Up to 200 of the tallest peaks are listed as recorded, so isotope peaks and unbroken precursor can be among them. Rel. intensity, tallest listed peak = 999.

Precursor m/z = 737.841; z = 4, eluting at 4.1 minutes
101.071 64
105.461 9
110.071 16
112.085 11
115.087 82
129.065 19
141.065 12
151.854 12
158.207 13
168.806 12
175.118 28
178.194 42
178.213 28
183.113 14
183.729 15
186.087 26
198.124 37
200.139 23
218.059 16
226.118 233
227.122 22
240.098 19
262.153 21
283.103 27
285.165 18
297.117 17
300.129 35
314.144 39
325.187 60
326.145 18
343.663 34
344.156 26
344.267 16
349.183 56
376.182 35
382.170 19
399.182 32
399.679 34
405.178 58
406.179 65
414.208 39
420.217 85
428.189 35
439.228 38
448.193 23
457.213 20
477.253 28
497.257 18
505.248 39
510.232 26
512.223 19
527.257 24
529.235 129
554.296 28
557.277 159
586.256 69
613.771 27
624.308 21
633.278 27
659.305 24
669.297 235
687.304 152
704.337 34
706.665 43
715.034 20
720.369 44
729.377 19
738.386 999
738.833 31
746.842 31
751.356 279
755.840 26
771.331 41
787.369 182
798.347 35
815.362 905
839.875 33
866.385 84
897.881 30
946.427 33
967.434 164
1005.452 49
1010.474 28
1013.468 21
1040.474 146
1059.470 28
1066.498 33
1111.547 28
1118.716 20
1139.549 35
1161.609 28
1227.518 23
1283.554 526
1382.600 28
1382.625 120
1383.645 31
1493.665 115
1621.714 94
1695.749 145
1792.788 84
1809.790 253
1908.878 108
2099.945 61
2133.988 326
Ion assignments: y1 +R = 175.118, y2 +S = 262.153, y3 +S = 349.183, y4 +A = 420.217, y5 +H = 557.277, y7 +GH = 751.356, y7++ = 376.182, y8 +D = 866.385, y9 +T = 967.434, y10 +V = 1066.498, y11++ +C(+57.02) = 613.771, y12 +G = 1283.554, y13 +V = 1382.625, y14++ +Q = 755.840, y16 +GQ = 1695.749, y17 +N = 1809.790, y18 +V = 1908.878, y20 +PQ = 2133.988, b2 +RQ = 285.165, b3 +E = 414.208, b4 +D = 529.235, b5 +G = 586.256, b6 +T = 687.304, b6++ = 344.156, b7 +Q = 815.362, b9 +PQ = 1040.474, b10 +V = 1139.549, y12-H2O++ = 633.278, y14-NH3 = 1493.665, y14-H2O++ = 746.842, y15-NH3 = 1621.714, y16-NH3++ = 839.875, y17-NH3 = 1792.788, y18-NH3++ = 946.427, b6-H2O = 669.297, b7-H2O++ = 399.182, b8-NH3++ = 448.193, b9-NH3++ = 512.223, a6 = 659.305, a7 = 787.369, a10 = 1111.547, int. GQ = 186.087, int. QP-CO = 198.124, int. GC(+57.02) = 218.059, int. QP = 226.118, int. NGQ = 300.129, int. GQQ = 314.144, int. PQV = 325.187, int. NGQQ = 428.189, int. PQVN = 439.228, int. PQVNGQ = 624.308, imm. Q = 101.071, imm. H = 110.071, int. QP 13C = 227.122
Candidate sequences: {"RQEDGTQPQVNGQQVGC(+57.02)VTDGHHASSR": "99%"}
Modified residues: carbamidomethylation on C17
Elemental formula: C116H186N44O45S
Theoretical neutral mass: 2947.3339 Da
Share of listed intensity explained: 70%
Precursor neutral mass: 2947.335 Da
Order not shown by the fragments: R1-Q2, P8-Q9, G12-Q13, G21-H22

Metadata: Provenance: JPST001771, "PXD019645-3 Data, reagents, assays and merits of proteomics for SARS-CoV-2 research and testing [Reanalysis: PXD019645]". The sample: material: cells. The digesting enzyme was trypsin. Data acquired on Orbitrap Fusion Lumos.